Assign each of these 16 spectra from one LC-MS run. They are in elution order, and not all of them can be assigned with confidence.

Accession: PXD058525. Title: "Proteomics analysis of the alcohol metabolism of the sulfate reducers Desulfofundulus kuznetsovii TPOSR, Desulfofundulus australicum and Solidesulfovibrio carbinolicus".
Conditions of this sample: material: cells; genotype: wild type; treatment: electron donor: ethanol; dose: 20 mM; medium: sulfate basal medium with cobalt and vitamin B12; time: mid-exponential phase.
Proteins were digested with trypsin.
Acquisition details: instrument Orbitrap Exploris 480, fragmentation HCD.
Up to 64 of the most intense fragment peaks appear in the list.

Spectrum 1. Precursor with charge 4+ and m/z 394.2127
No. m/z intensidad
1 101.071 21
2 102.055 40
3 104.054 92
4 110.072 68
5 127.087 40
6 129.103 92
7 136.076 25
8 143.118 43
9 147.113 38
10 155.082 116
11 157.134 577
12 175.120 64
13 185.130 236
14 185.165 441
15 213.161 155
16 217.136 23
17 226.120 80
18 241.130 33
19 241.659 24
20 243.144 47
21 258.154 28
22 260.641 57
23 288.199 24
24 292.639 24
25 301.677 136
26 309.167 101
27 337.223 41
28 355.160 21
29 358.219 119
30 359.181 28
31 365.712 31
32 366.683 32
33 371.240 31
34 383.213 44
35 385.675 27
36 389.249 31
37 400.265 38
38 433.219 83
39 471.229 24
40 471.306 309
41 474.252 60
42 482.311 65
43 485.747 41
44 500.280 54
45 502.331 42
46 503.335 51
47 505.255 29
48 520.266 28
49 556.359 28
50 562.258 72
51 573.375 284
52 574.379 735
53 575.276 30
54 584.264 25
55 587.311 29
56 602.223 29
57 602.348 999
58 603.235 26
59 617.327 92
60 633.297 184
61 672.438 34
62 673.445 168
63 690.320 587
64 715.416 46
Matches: {"TRIESQELPHHAR": "90%"}
Bond coverage: 9 of 12; Measured neutral mass: 1572.822 Da; Stretches of unproven order: T1-R2, Q6-E7, H11-A12
Fragment matches:
175.120 → y_1
383.213 → y_3
520.266 → y_4
260.641 → y_4^2
617.327 → y_5
309.167 → y_5^2
365.712 → y_6^2
258.154 → b_2
371.240 → b_3
500.280 → b_4
587.311 → b_5
485.747 → y_8-17^2
241.130 → b_2-17
101.071 → imm. Q
102.055 → imm. E
110.072 → imm. H

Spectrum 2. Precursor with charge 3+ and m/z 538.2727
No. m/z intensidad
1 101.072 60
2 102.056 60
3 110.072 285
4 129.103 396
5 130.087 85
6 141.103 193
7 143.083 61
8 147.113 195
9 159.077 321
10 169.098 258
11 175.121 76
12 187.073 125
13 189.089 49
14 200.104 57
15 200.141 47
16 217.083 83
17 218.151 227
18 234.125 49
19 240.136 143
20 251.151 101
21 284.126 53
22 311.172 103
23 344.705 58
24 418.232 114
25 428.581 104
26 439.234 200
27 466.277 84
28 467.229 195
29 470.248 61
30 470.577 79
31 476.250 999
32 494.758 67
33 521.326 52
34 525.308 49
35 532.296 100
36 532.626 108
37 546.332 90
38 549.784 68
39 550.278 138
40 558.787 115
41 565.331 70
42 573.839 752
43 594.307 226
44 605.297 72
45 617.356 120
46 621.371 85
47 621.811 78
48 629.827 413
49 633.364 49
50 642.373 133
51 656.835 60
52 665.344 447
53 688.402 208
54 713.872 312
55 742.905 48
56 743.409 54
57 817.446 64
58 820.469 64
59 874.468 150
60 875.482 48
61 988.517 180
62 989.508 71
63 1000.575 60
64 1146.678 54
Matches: {"DAPAAAQNGEAAKAEAK": "99%"}
Bond coverage: 13 of 16; Measured neutral mass: 1611.796 Da; Stretches of unproven order: D1-A2, A14-E15
Fragment matches:
147.113 → y_1
218.151 → y_2
418.232 → y_4
546.332 → y_5
688.402 → y_7
344.705 → y_7^2
817.446 → y_8
874.468 → y_9
988.517 → y_10
494.758 → y_10^2
558.787 → y_11^2
594.307 → y_12^2
629.827 → y_13^2
665.344 → y_14^2
713.872 → y_15^2
476.250 → y_15^3
187.073 → b_2
284.126 → b_3
129.103 → y_1-18
130.087 → y_1-17
200.141 → y_2-18
549.784 → y_11-18^2
550.278 → y_11-17^2
656.835 → y_14-17^2
159.077 → a_2
141.103 → AP-28 internal
143.083 → AA internal
169.098 → AP internal
200.104 → AQ internal
240.136 → APA internal
311.172 → APAA internal
439.234 → PAAAQ internal
101.072 → imm. Q
102.056 → imm. E

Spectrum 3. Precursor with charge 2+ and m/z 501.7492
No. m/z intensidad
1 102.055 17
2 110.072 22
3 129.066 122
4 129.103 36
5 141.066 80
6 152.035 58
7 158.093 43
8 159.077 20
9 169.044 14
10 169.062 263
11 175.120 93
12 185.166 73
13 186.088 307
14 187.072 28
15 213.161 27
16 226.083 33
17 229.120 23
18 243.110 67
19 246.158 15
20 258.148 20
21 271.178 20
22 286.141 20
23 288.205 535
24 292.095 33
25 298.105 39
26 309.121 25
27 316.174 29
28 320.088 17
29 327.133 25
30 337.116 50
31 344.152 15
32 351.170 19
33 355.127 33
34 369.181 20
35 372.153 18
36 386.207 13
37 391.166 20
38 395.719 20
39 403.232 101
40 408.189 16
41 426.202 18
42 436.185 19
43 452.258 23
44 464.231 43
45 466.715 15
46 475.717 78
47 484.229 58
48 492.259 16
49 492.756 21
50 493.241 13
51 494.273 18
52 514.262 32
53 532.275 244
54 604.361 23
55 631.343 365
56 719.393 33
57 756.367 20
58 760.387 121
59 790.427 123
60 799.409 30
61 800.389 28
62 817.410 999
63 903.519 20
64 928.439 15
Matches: {"GQGEVEDLR": "99%"}
Bond coverage: 7 of 8; Measured neutral mass: 1001.484 Da; Stretches of unproven order: G1-Q2
Fragment matches:
175.120 → y_1
288.205 → y_2
403.232 → y_3
532.275 → y_4
631.343 → y_5
316.174 → y_5^2
760.387 → y_6
817.410 → y_7
186.088 → b_2
243.110 → b_3
372.153 → b_4
271.178 → y_2-17
386.207 → y_3-17
514.262 → y_4-18
800.389 → y_7-17
928.439 → y_8-17
464.231 → y_8-18^2
169.062 → b_2-17
226.083 → b_3-17
355.127 → b_4-17
158.093 → a_2
159.077 → GE-28 internal
187.072 → GE internal
229.120 → EV internal
286.141 → GEV internal
102.055 → imm. E

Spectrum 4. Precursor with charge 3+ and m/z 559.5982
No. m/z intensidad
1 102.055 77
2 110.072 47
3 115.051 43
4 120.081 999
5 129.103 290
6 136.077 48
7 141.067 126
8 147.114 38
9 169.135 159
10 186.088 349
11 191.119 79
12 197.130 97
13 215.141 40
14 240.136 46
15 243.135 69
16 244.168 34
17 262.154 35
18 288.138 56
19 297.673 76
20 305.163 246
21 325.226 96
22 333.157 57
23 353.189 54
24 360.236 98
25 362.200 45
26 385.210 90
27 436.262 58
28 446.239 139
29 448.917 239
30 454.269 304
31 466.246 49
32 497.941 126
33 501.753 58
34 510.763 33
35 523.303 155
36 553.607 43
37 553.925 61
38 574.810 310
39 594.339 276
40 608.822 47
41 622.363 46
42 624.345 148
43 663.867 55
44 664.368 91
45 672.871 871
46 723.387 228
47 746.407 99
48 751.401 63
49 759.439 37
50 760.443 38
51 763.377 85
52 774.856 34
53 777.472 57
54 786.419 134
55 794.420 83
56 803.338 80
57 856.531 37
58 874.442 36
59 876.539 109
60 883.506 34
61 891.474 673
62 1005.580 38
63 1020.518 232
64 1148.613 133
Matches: {"DRVDMADFEHAKDK": "60%"}
Measured neutral mass: 1675.773 Da
Fragment matches:
147.114 → y_1
874.442 → y_7
803.338 → b_7
129.103 → y_1-18
353.189 → b_3-18
553.925 → precursor-17^3
102.055 → imm. E
110.072 → imm. H
120.081 → imm. F
Apparently also in the isolation window: GGAFPVKEPAEAYGRK (3+, m/z 559.63): b_2 115.051, b_3 186.088, b_4 333.157, y_3 360.236, y_5 594.339, b_8 786.419, y_7 794.420, y_8 891.474, y_10 1148.613

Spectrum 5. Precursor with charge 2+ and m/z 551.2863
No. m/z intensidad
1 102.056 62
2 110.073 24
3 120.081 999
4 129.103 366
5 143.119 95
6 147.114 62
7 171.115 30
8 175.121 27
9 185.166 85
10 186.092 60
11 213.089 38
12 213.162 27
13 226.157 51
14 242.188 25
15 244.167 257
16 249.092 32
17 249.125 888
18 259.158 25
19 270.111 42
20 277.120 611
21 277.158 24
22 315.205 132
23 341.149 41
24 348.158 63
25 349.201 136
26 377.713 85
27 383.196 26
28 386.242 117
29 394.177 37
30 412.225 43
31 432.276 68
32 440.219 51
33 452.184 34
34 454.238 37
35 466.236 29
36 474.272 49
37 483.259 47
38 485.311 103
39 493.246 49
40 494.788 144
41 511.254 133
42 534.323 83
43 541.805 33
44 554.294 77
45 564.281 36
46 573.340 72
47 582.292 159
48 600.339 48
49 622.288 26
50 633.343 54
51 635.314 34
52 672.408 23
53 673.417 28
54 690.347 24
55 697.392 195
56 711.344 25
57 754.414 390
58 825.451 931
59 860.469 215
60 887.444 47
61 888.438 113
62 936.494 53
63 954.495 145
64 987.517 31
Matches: {"FEAGPDVAAPK": "99%"}
Bond coverage: 10 of 10; Measured neutral mass: 1100.558 Da; Stretches of unproven order: none
Fragment matches:
147.114 → y_1
244.167 → y_2
315.205 → y_3
386.242 → y_4
485.311 → y_5
600.339 → y_6
697.392 → y_7
349.201 → y_7^2
754.414 → y_8
377.713 → y_8^2
825.451 → y_9
954.495 → y_10
277.120 → b_2
348.158 → b_3
129.103 → y_1-18
226.157 → y_2-18
249.125 → a_2
143.119 → VA-28 internal
171.115 → VA internal
213.089 → PD internal
270.111 → GPD internal
341.149 → AGPD internal
383.196 → PDVA internal
102.056 → imm. E
120.081 → imm. F

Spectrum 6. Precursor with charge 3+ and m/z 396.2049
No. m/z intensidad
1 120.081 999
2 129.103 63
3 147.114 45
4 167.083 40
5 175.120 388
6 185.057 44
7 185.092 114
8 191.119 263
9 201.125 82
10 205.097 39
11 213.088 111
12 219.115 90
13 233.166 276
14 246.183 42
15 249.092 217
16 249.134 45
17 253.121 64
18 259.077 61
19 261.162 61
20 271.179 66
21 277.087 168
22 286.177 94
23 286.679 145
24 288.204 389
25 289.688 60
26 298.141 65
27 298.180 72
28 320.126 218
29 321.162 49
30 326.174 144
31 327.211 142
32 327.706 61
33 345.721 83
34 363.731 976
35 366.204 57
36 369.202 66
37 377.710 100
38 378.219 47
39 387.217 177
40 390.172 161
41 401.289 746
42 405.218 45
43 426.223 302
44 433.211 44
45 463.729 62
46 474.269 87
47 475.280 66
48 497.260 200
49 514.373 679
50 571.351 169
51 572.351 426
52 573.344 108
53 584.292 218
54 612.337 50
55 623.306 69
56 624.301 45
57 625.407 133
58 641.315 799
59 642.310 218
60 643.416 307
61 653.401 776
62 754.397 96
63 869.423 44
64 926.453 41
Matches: {"LFGDIGSAGGHR": "99%"}
Bond coverage: 9 of 11; Measured neutral mass: 1185.593 Da; Stretches of unproven order: L1-F2, G10-H11
Fragment matches:
175.120 → y_1
369.202 → y_3
426.223 → y_4
497.260 → y_5
249.134 → y_5^2
584.292 → y_6
641.315 → y_7
321.162 → y_7^2
754.397 → y_8
869.423 → y_9
926.453 → y_10
463.729 → y_10^2
261.162 → b_2
433.211 → b_4
623.306 → y_7-18
233.166 → a_2
405.218 → a_4
320.126 → FGD internal
120.081 → imm. F

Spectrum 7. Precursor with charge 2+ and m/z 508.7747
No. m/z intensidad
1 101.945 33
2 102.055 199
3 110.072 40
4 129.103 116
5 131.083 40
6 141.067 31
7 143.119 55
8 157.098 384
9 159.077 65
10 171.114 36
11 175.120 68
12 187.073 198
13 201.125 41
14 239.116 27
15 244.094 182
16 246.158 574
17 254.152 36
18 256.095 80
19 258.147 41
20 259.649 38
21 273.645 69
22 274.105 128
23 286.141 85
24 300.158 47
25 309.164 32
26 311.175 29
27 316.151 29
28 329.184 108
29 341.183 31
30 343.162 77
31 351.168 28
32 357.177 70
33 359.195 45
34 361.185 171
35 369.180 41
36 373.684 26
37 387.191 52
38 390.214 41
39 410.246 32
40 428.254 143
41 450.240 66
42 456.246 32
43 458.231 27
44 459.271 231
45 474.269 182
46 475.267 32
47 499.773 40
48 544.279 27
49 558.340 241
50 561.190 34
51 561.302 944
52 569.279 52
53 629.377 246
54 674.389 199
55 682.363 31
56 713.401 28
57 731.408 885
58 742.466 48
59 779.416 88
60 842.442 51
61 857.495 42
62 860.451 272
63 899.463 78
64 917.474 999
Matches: {"VGEGLSLDAR": "99%"}
Bond coverage: 9 of 9; Measured neutral mass: 1015.535 Da; Stretches of unproven order: none
Fragment matches:
175.120 → y_1
246.158 → y_2
361.185 → y_3
474.269 → y_4
561.302 → y_5
674.389 → y_6
731.408 → y_7
860.451 → y_8
917.474 → y_9
157.098 → b_2
286.141 → b_3
343.162 → b_4
456.246 → b_5
544.279 → y_5-17
329.184 → y_6-17^2
713.401 → y_7-18
899.463 → y_9-18
450.240 → y_9-18^2
129.103 → a_2
258.147 → a_3
428.254 → a_5
499.773 → precursor-18^2
143.119 → GL-28 internal
171.114 → GL internal
187.073 → GE internal
201.125 → LS internal
244.094 → GEG internal
300.158 → EGL internal
316.151 → SLD internal
357.177 → GEGL internal
102.055 → imm. E
Apparently also in the isolation window: ASDLAVGLGGR (2+, m/z 508.28): b_2 159.077, b_3 274.105, b_4 387.191, y_5 459.271, y_6 558.340, y_7 629.377, y_8 742.466

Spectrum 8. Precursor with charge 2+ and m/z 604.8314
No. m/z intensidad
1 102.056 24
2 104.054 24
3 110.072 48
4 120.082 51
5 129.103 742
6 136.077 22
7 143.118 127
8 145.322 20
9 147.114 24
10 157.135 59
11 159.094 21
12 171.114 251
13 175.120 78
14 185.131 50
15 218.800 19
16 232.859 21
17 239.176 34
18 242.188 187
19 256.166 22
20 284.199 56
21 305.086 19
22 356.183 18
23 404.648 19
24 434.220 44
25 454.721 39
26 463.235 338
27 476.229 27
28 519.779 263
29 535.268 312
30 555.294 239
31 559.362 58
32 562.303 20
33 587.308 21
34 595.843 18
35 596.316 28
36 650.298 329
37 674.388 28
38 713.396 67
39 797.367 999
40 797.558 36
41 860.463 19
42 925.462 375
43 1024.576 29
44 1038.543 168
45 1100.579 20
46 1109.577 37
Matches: {"VALKFDTGMAR": "99%"}
Bond coverage: 8 of 10; Measured neutral mass: 1207.648 Da; Stretches of unproven order: G8-A10
Fragment matches:
175.120 → y_1
434.220 → y_4
535.268 → y_5
650.298 → y_6
797.367 → y_7
925.462 → y_8
463.235 → y_8^2
1038.543 → y_9
519.779 → y_9^2
1109.577 → y_10
555.294 → y_10^2
171.114 → b_2
284.199 → b_3
559.362 → b_5
674.388 → b_6
454.721 → y_8-17^2
143.118 → a_2
596.316 → precursor-17^2
157.135 → AL-28 internal
185.131 → AL internal
242.188 → LK internal
104.054 → imm. M
120.082 → imm. F

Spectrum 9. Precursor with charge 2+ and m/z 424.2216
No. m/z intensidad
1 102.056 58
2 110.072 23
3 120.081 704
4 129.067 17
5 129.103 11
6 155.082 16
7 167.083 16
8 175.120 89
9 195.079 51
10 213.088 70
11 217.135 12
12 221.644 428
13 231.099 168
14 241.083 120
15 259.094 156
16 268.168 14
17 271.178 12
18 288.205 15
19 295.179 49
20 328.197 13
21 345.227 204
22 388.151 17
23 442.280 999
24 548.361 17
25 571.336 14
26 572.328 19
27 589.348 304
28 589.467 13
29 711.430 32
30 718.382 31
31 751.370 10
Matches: {"EEFPGLR": "99%"}
Bond coverage: 5 of 6; Measured neutral mass: 846.429 Da; Stretches of unproven order: none
Fragment matches:
175.120 → y_1
288.205 → y_2
345.227 → y_3
442.280 → y_4
221.644 → y_4^2
589.348 → y_5
295.179 → y_5^2
259.094 → b_2
271.178 → y_2-17
328.197 → y_3-17
572.328 → y_5-17
241.083 → b_2-18
388.151 → b_3-18
102.056 → a_1
231.099 → a_2
155.082 → PG internal
268.168 → PGL internal
120.081 → imm. F

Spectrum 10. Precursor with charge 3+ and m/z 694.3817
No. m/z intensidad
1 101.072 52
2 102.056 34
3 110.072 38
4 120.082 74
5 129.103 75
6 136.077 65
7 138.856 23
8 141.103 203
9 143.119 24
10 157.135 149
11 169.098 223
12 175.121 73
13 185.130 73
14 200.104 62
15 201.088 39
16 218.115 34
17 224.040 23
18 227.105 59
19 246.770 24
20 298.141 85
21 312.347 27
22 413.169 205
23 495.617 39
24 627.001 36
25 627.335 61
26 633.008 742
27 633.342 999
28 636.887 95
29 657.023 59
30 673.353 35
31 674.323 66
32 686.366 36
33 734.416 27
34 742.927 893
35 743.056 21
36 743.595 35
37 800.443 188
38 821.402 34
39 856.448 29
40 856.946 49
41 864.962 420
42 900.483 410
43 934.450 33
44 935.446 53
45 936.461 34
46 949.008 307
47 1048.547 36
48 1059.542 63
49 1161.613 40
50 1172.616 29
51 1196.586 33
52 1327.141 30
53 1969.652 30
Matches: {"LAPAEDPDVSKVVAQVMRR": "90%"}
Bond coverage: 7 of 18; Measured neutral mass: 2080.123 Da; Stretches of unproven order: L1-A2, P7-D8, V9-R18
Fragment matches:
175.121 → y_1
636.887 → y_11^2
742.927 → y_13^2
800.443 → y_14^2
864.962 → y_15^2
900.483 → y_16^2
949.008 → y_17^2
633.008 → y_17^3
185.130 → b_2
734.416 → y_13-17^2
856.448 → y_15-17^2
157.135 → a_2
141.103 → AP-28 internal
169.098 → AP internal
200.104 → AQ internal
201.088 → AE internal
298.141 → PAE internal
413.169 → PAED internal
101.072 → imm. Q
102.056 → imm. E
633.342 → y_17^3 isotope
856.946 → y_15-17^2 isotope

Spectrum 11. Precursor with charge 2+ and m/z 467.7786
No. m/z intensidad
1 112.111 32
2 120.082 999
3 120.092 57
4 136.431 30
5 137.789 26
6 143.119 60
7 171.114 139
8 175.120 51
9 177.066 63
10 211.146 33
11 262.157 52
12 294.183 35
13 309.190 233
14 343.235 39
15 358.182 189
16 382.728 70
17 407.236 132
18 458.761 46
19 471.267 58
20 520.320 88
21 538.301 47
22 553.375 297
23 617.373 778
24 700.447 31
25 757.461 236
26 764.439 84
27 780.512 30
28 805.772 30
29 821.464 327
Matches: {"IGFPIM[+15.9949]LK": "99%"}
Bond coverage: 5 of 7; Measured neutral mass: 933.543 Da; Stretches of unproven order: M6-K8
Fragment matches:
407.236 → y_3
520.320 → y_4
617.373 → y_5
309.190 → y_5^2
764.439 → y_6
382.728 → y_6^2
821.464 → y_7
171.114 → b_2
343.235 → y_3-64
553.375 → y_5-64
700.447 → y_6-64
757.461 → y_7-64
143.119 → a_2
211.146 → PI internal
358.182 → PIM[+15.9949] internal
471.267 → PIM[+15.9949]L internal
120.082 → imm. F

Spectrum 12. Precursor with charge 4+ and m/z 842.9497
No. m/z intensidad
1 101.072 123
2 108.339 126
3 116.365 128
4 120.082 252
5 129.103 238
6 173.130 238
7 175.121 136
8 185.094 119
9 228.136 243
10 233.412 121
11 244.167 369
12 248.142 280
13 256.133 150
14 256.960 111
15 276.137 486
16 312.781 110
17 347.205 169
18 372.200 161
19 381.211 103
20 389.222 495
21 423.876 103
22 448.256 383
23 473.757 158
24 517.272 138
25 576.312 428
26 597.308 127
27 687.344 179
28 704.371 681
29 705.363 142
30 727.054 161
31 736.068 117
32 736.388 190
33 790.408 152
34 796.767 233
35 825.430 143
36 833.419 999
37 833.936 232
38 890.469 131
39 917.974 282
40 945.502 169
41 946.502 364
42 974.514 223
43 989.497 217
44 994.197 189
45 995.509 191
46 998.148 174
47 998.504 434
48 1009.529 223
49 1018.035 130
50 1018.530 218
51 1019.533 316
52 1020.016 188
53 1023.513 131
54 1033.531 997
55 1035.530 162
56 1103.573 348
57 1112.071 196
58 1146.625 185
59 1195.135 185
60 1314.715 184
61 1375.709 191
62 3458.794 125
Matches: {"QFLPQMDKPQVDKIEGLSPAISLEQQTATR": "90%"}
Bond coverage: 12 of 29; Measured neutral mass: 3367.770 Da; Stretches of unproven order: Q1-F2, P4-S18, P19-A20, A28-T29
Fragment matches:
175.121 → y_1
347.205 → y_3
448.256 → y_4
576.312 → y_5
704.371 → y_6
833.419 → y_7
946.502 → y_8
473.757 → y_8^2
1033.531 → y_9
517.272 → y_9^2
1146.625 → y_10
1314.715 → y_12
994.197 → y_27^3
276.137 → b_2
389.222 → b_3
974.514 → b_26^3
687.344 → y_6-17
372.200 → b_3-17
597.308 → b_5-17
705.363 → b_12-18^2
890.469 → b_15-18^2
1019.533 → b_18-17^2
1103.573 → b_20-17^2
101.072 → a_1
248.142 → a_2
185.094 → SP internal
228.136 → QV internal
256.133 → SPA internal
120.082 → imm. F

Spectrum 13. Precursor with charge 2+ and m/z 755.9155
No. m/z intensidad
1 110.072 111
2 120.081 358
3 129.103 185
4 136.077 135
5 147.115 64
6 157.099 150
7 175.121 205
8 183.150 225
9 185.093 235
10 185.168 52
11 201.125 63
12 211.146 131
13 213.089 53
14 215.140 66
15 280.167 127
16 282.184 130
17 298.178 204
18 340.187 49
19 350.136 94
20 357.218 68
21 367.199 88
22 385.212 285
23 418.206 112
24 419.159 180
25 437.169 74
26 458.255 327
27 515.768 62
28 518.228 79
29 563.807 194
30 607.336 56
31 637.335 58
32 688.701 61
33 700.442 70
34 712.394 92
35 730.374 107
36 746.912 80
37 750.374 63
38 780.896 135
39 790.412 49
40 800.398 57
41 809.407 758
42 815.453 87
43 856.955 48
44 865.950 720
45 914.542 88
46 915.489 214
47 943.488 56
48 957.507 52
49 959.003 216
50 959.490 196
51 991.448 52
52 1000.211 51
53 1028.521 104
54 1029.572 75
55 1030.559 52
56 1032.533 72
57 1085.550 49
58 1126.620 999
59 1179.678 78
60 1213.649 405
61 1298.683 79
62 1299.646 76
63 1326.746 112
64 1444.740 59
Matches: {"SPLSPDVDLEVLAR": "99%"}
Bond coverage: 9 of 13; Measured neutral mass: 1509.816 Da; Stretches of unproven order: L9-A13
Fragment matches:
175.121 → y_1
700.442 → y_6
815.453 → y_7
914.542 → y_8
1029.572 → y_9
1126.620 → y_10
563.807 → y_10^2
1213.649 → y_11
607.336 → y_11^2
1326.746 → y_12
712.394 → y_13^2
185.093 → b_2
298.178 → b_3
385.212 → b_4
280.167 → b_3-18
367.199 → b_4-18
157.099 → a_2
357.218 → a_4
746.912 → precursor-18^2

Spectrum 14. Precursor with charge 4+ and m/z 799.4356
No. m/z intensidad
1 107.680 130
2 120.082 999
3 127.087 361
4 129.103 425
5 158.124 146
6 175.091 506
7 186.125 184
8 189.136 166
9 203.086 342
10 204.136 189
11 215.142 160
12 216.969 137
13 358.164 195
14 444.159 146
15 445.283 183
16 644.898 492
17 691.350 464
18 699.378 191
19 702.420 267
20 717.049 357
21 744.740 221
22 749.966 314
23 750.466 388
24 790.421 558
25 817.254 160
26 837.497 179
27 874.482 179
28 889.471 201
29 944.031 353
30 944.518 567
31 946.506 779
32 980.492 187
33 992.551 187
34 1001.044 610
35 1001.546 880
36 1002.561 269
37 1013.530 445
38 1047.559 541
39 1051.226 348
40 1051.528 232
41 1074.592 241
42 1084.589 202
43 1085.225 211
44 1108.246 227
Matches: {"DRLGAKPVPLQLPIGSEDNFTGVVDMIQGK": "90%"}
Bond coverage: 12 of 29; Measured neutral mass: 3193.713 Da; Stretches of unproven order: D1-V8, P9-L12, P13-I14, G15-D18, D25-M26, I27-Q28, G29-K30
Fragment matches:
204.136 → y_2
445.283 → y_4
691.350 → y_6
790.421 → y_7
889.471 → y_8
946.506 → y_9
1047.559 → y_10
837.497 → b_8
644.898 → b_12^2
749.966 → b_14^2
944.031 → b_18^2
1001.044 → b_19^2
1074.592 → b_20^2
129.103 → y_1-18
186.125 → y_2-18
992.551 → b_19-17^2
120.082 → imm. F
750.466 → b_14^2 isotope
1001.546 → b_19^2 isotope

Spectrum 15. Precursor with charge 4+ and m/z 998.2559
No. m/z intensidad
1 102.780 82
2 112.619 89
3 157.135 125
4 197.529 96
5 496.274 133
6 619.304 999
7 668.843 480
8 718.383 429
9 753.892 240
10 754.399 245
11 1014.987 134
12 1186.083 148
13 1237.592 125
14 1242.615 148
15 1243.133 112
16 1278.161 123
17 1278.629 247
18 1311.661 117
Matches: {"AILERHAEAMDVVAINDLFDVATNAHLLSYDTNYGK": "60%"}
Measured neutral mass: 3988.994 Da
Fragment matches:
1014.987 → y_18^2
1186.083 → y_21^2
1242.615 → y_22^2
496.274 → b_9^2
1237.592 → b_11
619.304 → b_11^2
668.843 → b_12^2
718.383 → b_13^2
753.892 → b_14^2
157.135 → a_2
754.399 → b_14^2 isotope

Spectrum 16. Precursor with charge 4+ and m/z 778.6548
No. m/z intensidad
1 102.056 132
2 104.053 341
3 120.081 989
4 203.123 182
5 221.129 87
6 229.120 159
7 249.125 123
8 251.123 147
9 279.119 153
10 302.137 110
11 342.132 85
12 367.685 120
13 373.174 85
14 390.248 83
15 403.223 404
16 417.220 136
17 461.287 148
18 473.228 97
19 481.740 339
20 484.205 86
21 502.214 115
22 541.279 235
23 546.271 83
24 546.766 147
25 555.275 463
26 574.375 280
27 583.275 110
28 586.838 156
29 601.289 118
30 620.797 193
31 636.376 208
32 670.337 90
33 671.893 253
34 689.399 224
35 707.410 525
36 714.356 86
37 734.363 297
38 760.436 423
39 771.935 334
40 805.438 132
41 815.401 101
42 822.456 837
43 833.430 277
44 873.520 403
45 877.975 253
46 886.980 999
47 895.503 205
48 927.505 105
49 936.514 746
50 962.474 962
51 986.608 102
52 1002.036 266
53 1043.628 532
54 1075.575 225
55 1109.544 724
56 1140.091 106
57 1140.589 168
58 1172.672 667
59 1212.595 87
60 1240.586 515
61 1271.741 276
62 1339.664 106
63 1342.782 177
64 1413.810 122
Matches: {"FTTRNNVEFMVETEAAVEGLLADLASRK": "99%"}
Bond coverage: 21 of 27; Measured neutral mass: 3110.590 Da; Stretches of unproven order: F1-T2, T3-N6, S26-K28
Fragment matches:
390.248 → y_3
461.287 → y_4
574.375 → y_5
689.399 → y_6
760.436 → y_7
873.520 → y_8
986.608 → y_9
1043.628 → y_10
1172.672 → y_11
586.838 → y_11^2
1271.741 → y_12
636.376 → y_12^2
1342.782 → y_13
671.893 → y_13^2
1413.810 → y_14
707.410 → y_14^2
771.935 → y_15^2
822.456 → y_16^2
886.980 → y_17^2
936.514 → y_18^2
1002.036 → y_19^2
1075.575 → y_20^2
1140.091 → y_21^2
249.125 → b_2
734.363 → b_6
367.685 → b_6^2
833.430 → b_7
417.220 → b_7^2
962.474 → b_8
481.740 → b_8^2
1109.544 → b_9
555.275 → b_9^2
1240.586 → b_10
620.797 → b_10^2
1339.664 → b_11
670.337 → b_11^2
877.975 → y_17-18^2
927.505 → y_18-18^2
473.228 → b_8-17^2
546.271 → b_9-18^2
546.766 → b_9-17^2
221.129 → a_2
805.438 → a_7
1212.595 → a_10
229.120 → VE internal
251.123 → FM-28 internal
279.119 → FM internal
302.137 → TEA internal
373.174 → TEAA internal
102.056 → imm. E
104.053 → imm. M
120.081 → imm. F
1140.589 → y_21^2 isotope